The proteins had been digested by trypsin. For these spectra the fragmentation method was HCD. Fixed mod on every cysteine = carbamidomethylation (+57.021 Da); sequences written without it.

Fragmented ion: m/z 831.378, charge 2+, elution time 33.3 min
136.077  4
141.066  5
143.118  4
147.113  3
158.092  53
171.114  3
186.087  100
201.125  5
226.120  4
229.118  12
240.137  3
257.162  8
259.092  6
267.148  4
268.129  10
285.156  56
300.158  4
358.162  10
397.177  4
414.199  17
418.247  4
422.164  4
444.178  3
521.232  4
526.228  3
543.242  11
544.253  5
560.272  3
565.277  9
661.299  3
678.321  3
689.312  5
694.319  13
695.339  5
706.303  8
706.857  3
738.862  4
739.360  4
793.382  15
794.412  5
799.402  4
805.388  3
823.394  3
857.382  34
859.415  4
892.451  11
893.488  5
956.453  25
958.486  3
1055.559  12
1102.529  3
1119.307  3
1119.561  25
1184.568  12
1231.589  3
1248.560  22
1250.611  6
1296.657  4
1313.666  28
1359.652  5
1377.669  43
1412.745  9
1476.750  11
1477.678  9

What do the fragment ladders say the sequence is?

Converting the precursor at m/z 831.378 (2+) to neutral mass gives 1660.741 Da.

y series, read from the C-terminus, beginning at water plus a proton (19.018):
y1 147.113: +128.095 = K
y? 565.277: +418.164 = an unassigned stretch
y? 694.319: +129.042 = E
y? 857.382: +163.063 = Y
y? 956.453: +99.071 = V
y? 1248.560: +292.107 = a gap (could be E + Y, in either order)
The last y ion falls 413.19 short of MH+, which corresponds to an unassigned stretch

Here is the b series, read from the N-terminus and starting from a proton (1.007):
b2 186.087: +185.080 = a gap (could be A + N, or G + Q, in either order)
b3 285.156: +99.069 = V
b4 414.199: +129.043 = E
b5 543.242: +129.043 = E
b6 706.303: +163.061 = Y

Partial sequence: [gap 185.080]VEEYVYE[gap 418.164]K.

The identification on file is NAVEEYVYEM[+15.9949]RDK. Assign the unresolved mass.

NA weighs 185.080, for the gap of 185.080.
M[+15.9949]RD weighs 418.163, for the gap of 418.164.
Peptide mass: 1660.740 Da (calculated).

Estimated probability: 0.99
Annotated peaks: 186.087 b2 | 285.156 b3 | 158.092 a2 | 857.382 y6 | 956.453 y7 | 1248.560 y9 | 414.199 b4 | 793.382 y6-CH4SO | 694.319 y5 | 229.118 internal VE | 543.242 b5 | 892.451 y7-CH4SO | 358.162 internal VEE | 268.129 b3-NH3 | 565.277 y4 | 706.303 b6 | 257.162 a3 | 259.092 internal EE | 201.125 internal VE-CO | 300.158 internal AVE | 397.177 b4-NH3 | 136.077 imm. Y | 143.118 internal AV-CO | 267.148 b3-H2O | 171.114 internal AV | 147.113 y1